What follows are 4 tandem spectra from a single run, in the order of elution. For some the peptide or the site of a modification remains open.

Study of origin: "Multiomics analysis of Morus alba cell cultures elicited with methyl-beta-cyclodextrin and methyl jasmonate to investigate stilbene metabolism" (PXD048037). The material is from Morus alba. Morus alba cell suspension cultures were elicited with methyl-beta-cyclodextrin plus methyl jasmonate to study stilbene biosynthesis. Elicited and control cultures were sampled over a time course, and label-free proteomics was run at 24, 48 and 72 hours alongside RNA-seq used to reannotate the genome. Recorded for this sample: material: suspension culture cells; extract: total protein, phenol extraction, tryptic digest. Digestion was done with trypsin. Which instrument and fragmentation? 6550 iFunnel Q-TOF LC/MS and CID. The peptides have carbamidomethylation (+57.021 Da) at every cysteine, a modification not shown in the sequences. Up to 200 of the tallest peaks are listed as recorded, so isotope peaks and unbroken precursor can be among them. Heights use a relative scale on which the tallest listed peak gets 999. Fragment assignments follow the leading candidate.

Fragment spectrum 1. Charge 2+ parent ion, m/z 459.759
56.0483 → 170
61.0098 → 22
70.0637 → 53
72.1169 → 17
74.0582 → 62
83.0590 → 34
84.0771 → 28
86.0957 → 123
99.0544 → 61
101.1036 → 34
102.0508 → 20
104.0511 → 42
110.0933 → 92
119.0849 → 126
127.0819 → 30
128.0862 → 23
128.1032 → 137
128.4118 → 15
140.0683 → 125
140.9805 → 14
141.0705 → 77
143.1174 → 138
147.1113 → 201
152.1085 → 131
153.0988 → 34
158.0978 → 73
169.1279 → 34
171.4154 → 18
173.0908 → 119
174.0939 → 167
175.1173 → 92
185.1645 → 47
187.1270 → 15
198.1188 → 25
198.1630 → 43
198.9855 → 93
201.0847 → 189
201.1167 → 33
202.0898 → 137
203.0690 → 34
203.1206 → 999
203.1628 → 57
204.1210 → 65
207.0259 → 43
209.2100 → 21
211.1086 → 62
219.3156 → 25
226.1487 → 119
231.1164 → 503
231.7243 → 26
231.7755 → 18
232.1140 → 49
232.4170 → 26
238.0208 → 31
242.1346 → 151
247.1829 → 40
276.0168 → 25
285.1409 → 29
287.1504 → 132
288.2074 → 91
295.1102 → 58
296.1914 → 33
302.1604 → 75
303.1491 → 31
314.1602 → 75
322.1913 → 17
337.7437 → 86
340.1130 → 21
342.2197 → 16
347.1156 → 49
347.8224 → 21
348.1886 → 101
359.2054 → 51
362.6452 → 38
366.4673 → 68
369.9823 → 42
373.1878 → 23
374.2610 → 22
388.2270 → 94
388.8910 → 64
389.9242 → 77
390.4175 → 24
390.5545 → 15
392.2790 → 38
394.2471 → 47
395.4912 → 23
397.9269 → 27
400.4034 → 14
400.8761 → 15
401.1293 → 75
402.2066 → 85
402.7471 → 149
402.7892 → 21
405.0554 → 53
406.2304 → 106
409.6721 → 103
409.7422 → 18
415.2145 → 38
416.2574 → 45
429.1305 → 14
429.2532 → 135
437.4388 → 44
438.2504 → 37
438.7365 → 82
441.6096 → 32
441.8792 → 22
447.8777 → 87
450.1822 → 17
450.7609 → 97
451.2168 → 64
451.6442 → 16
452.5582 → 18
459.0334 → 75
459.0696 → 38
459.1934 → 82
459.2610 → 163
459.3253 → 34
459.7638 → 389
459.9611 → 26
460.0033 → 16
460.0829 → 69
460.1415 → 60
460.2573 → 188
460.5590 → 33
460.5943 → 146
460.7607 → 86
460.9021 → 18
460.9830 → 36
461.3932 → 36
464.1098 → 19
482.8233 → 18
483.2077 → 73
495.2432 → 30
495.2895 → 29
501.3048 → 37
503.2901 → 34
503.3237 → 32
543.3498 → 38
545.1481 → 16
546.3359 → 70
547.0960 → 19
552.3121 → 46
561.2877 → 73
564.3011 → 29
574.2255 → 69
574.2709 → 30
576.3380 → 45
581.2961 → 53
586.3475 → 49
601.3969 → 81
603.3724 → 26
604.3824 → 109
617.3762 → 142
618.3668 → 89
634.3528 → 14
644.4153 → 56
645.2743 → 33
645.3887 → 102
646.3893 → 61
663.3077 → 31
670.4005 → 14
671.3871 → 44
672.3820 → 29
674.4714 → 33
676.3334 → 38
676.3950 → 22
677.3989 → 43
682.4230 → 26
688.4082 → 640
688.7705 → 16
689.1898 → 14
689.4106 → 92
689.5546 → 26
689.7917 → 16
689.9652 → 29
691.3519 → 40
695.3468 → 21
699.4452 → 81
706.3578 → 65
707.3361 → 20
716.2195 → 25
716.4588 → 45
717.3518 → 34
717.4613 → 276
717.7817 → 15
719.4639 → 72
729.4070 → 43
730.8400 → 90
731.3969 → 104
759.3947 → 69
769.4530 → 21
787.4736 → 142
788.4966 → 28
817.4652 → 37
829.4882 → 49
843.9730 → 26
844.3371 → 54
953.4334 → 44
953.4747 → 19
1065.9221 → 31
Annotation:
86.10 → immonium L/I
104.05 → immonium M
175.12 → y1
203.12 → a2
231.12 → b2
288.21 → y2
373.19 → b4
394.25 → y7 2+
450.76 → prec-H2O 2+
459.76 → prec 2+
546.34 → y4
617.38 → y5
670.40 → y6-H2O
671.39 → y6-NH3
688.41 → y6
689.41 → y6 iso1
769.45 → y7-H2O
787.47 → y7
Assignment: MVAASK(+43.01)LR
Confidence in the match: 85%
Other contenders: something else [15%]
Monoisotopic mass: 917.5117 Da; Backbone bonds with an ion: 6 of 7; Observed mass: 917.503 Da; Residues whose order the peaks leave open: S5-K6

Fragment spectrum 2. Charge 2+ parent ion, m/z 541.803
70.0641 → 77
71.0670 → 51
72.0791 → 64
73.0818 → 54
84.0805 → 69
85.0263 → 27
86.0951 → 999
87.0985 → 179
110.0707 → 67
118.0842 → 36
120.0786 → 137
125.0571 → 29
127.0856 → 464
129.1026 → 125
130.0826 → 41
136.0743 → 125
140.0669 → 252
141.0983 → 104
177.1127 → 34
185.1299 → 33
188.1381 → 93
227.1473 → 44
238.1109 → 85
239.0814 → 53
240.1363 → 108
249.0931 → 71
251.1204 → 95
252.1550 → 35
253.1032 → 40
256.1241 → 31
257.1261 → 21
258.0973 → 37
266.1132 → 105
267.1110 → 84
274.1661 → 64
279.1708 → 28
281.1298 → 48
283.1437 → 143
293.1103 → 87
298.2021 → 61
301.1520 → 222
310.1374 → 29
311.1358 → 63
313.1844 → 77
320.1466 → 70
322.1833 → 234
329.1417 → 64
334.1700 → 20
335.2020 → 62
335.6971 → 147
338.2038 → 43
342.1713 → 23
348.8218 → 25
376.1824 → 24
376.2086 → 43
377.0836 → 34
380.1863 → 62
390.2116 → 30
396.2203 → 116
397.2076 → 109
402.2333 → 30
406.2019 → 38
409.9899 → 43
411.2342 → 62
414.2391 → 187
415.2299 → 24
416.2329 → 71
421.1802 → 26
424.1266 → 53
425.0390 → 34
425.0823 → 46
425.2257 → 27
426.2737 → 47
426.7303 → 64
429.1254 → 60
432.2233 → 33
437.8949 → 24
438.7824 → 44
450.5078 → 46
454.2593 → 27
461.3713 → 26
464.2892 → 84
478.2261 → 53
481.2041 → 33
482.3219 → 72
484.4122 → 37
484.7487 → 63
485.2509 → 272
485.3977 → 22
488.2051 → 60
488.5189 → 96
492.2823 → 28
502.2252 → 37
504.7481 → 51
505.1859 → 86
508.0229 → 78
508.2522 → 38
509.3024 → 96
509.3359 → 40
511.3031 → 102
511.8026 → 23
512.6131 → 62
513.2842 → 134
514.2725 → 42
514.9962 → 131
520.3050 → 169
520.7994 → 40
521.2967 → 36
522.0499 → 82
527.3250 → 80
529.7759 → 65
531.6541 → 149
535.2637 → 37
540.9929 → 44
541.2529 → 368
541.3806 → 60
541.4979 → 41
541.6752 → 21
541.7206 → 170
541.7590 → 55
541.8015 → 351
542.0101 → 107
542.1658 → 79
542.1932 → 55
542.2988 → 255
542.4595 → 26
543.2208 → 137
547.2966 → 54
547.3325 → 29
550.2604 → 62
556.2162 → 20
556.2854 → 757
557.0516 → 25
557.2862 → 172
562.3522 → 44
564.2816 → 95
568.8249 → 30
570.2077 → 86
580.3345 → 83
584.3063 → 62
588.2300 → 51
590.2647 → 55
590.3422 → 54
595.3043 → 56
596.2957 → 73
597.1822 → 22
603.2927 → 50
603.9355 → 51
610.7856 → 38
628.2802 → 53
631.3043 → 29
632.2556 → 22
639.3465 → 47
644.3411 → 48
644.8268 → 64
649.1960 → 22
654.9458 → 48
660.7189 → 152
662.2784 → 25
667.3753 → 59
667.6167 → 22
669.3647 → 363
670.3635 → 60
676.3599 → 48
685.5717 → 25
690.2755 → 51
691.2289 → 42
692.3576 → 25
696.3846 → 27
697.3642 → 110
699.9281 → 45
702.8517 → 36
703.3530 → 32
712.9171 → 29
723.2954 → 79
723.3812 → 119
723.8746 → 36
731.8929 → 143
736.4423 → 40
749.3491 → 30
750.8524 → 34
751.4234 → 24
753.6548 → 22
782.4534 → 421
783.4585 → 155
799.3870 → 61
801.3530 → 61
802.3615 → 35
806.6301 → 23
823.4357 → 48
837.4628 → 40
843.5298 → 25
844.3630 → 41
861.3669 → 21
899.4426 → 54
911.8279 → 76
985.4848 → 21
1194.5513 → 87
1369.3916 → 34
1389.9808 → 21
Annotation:
86.10 → immonium L/I
87.10 → immonium L/I iso1
120.08 → immonium F
136.07 → immonium Y
283.14 → b2-H2O
301.15 → b2
322.18 → y2
396.22 → b3-H2O
397.21 → b3-NH3
414.24 → b3
485.25 → y3
509.30 → b4-H2O
527.33 → b4
541.80 → prec 2+
556.29 → y4
557.29 → y4 iso1
580.33 → b5-H2O
669.36 → y5
670.36 → y5 iso1
782.45 → y6
783.46 → y6 iso1
Assignment: EK(+43.01)LIAYFR
Confidence in the match: 70%
Other contenders: (+43.01)-EKLIAYFR [15%]
Observed mass: 1081.591 Da

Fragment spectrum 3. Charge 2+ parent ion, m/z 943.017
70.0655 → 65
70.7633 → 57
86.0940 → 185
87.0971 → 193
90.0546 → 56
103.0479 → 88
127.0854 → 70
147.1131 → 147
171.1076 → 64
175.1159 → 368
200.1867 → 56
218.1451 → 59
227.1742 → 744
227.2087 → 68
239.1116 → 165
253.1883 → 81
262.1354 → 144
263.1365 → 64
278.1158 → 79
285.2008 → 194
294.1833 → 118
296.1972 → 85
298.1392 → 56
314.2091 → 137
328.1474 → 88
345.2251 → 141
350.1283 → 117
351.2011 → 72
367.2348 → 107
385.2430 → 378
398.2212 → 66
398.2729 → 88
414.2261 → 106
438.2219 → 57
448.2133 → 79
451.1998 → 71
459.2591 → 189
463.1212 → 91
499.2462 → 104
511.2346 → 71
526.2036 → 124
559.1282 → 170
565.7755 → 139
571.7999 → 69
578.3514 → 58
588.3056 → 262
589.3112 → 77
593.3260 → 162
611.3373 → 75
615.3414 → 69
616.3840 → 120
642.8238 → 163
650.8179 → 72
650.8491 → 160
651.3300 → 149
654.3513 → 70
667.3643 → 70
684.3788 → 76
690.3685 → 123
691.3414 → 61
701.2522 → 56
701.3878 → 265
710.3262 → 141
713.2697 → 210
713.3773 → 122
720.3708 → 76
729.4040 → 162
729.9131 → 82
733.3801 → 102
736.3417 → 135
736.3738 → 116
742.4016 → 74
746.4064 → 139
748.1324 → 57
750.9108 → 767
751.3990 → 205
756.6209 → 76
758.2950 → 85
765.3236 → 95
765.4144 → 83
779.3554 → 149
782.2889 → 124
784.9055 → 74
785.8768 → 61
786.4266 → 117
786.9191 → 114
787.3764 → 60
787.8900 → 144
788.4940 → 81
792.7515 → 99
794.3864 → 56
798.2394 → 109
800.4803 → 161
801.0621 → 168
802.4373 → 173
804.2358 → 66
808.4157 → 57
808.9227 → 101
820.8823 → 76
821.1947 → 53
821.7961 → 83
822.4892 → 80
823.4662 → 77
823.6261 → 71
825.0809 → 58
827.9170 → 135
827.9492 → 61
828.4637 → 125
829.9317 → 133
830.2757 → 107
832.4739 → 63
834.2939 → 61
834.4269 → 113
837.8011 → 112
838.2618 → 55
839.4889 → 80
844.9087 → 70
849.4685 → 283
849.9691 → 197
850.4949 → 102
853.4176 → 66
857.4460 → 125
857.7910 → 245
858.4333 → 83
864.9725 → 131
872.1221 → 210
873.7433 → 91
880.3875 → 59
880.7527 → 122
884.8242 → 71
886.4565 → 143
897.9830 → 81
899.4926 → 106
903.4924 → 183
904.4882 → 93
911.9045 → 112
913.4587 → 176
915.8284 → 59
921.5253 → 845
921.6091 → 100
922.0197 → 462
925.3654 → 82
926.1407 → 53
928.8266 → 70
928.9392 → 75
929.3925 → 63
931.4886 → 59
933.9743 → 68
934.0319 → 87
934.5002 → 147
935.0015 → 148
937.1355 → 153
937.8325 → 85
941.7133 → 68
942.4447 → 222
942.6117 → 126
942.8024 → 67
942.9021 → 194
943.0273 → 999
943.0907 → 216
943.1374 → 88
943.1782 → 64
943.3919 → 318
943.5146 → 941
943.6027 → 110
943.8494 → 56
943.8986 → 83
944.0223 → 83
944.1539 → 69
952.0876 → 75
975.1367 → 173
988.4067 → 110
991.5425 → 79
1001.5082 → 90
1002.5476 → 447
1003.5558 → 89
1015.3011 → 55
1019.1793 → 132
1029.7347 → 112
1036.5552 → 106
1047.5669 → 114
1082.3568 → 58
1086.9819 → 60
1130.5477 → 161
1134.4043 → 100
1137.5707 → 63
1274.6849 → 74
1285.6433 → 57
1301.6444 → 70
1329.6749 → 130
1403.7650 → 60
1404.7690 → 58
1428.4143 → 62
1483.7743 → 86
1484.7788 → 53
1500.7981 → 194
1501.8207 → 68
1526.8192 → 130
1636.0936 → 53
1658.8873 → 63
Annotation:
70.07 → immonium P
86.09 → immonium L/I
175.12 → y1
227.17 → b2
296.20 → b3-H2O
298.14 → int. APE
314.21 → b3
328.15 → int. PET
345.23 → y3
367.23 → b4-H2O
385.24 → b4
459.26 → y4
499.25 → int. PETK(+43.01)
588.31 → y5
589.31 → y5 iso1
593.33 → b6-H2O
611.34 → b6
701.39 → y6
742.40 → y13-NH3 2+
750.91 → y13 2+
786.43 → y14 2+
802.44 → y7
829.93 → y15 2+
886.46 → y8-NH3
903.49 → y8
904.49 → y8 iso1
934.03 → prec-H2O 2+
934.50 → prec-NH3 2+
935.00 → prec-NH3 2+ iso1
1002.55 → y9
1003.56 → y9 iso1
1274.68 → y11
1403.77 → y12
1404.77 → y12 iso1
1483.77 → y13-NH3
1484.78 → y13-NH3 iso1
1500.80 → y13
1658.89 → y15
Assignment: ILSAPETK(+43.01)VTTLENGLR
Confidence in the match: 85%
Other contenders: something else [15%]
Monoisotopic mass: 1884.0316 Da; Backbone bonds with an ion: 13 of 16; Observed mass: 1884.019 Da; Residues whose order the peaks leave open: T7-K8, G15-L16

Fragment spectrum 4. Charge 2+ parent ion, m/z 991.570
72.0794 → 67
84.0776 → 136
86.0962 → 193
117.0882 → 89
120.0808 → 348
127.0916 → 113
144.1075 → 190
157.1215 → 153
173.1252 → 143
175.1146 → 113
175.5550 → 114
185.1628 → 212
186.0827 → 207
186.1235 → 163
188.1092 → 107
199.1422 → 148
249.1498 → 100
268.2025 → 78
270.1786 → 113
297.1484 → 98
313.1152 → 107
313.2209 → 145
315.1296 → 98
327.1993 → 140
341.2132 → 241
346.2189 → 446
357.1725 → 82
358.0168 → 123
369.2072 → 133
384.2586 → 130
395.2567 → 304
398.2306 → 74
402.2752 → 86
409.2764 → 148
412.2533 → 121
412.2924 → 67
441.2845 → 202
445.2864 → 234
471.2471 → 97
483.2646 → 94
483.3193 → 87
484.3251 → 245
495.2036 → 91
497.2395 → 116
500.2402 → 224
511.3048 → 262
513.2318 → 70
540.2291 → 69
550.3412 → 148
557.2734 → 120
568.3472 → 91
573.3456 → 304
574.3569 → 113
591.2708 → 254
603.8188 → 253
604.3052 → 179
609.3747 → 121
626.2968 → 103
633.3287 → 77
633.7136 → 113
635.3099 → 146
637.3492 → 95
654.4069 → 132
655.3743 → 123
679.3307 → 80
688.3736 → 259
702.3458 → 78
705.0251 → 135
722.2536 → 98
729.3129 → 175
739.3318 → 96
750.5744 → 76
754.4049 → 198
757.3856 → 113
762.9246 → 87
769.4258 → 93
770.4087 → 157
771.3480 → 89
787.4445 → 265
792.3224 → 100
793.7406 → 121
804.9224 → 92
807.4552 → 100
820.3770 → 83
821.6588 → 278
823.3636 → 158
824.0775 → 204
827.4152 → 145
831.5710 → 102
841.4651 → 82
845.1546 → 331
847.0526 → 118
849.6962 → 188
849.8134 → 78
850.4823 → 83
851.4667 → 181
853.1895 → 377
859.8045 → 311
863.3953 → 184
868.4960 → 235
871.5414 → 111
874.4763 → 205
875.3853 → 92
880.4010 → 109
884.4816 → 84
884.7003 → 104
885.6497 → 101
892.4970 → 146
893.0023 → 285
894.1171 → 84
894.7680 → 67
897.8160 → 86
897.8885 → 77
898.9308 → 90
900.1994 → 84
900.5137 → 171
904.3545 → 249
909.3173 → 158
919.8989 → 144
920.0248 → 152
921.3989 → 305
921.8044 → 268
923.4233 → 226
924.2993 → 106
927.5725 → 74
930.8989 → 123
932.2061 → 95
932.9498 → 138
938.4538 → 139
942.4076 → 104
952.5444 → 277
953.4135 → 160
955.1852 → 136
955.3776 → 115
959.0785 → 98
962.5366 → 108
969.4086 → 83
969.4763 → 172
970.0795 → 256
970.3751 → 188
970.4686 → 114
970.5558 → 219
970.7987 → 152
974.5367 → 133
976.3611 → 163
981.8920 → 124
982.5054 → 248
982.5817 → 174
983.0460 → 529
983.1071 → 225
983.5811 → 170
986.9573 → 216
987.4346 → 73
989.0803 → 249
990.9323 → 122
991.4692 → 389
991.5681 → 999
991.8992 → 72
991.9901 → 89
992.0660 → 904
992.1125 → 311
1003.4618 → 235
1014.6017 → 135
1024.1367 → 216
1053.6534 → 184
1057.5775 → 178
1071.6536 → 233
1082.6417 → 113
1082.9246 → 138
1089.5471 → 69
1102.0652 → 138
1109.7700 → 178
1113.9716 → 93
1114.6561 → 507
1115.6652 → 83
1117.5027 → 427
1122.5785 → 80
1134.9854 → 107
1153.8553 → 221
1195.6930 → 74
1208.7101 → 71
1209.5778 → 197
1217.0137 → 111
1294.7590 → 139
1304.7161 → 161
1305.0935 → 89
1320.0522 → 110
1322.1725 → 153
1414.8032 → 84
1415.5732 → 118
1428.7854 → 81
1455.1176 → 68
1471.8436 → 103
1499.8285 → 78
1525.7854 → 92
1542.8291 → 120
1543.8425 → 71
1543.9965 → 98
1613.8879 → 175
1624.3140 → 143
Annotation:
72.08 → immonium V
86.10 → immonium L/I
199.14 → b2
270.18 → int. VGL
346.22 → y2
445.29 → y3
550.34 → b7-H2O
568.35 → b7
573.35 → y4
655.37 → b8
688.37 → y5
762.92 → y14-H2O 2+
769.43 → b9
770.41 → y6-NH3
787.44 → y6
807.46 → y15 2+
850.48 → b10-H2O
851.47 → b10-NH3
868.50 → b10
892.50 → y17 2+
893.00 → y17 2+ iso1
900.51 → y7
982.58 → prec-H2O 2+
983.05 → prec-NH3 2+
991.57 → prec 2+
992.07 → prec 2+ iso1
1114.66 → y9
1115.67 → y9 iso1
1195.69 → b13
1294.76 → b14
1414.80 → y12
1471.84 → y13
1542.83 → y14
1543.84 → y14 iso1
1613.89 → y15
Assignment: VVGLAAGSNVTLLVDQVK(+43.01)R
Confidence in the match: 90%
Monoisotopic mass: 1981.1320 Da; Backbone bonds with an ion: 14 of 18; Observed mass: 1981.125 Da; Residues whose order the peaks leave open: G3-L4, T11-L12, K18-R19